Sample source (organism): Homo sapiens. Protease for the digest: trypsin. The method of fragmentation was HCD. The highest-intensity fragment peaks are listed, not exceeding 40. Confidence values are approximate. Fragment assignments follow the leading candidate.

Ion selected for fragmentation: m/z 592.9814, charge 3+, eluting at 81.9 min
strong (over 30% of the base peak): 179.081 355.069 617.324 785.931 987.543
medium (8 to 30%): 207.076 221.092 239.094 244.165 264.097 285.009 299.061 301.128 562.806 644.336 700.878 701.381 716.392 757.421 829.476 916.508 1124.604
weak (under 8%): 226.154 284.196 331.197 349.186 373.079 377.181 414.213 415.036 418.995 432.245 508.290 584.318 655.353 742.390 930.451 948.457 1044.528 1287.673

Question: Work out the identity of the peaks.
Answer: y2 (244.17); y3 (331.20); y4 (432.25); y6 (617.32); y7 (716.39); y8 (829.48); y9 (916.51); y10 (987.54); y11 (1124.60); y11^2+ (562.81); y12 (1287.67); y12^2+ (644.34); y13^2+ (700.88); y14^2+ (757.42); y15^2+ (785.93); b1 (207.08); b2 (264.10); b3 (377.18); b8 (948.46); y2-18 (226.15); b8-18 (930.45); a1 (179.08); a3 (349.19); GLI internal (284.20); YH internal (301.13); IYH internal (414.21); y13^2+ isotope (701.38)

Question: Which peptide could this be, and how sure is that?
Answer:
1. (+43.01)-YGLIYHASLVGQTSPK: high

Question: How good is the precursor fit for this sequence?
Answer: The deviation from the calculated m/z of 592.9808 is +1.0 ppm.

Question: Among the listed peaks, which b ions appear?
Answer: b1, b2, b3 and b8.

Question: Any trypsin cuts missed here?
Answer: Count: 0.

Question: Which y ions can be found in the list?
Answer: y2, y3, y4, y6, y7, y8, y9, y10, y11, y12, y13, y14 and y15.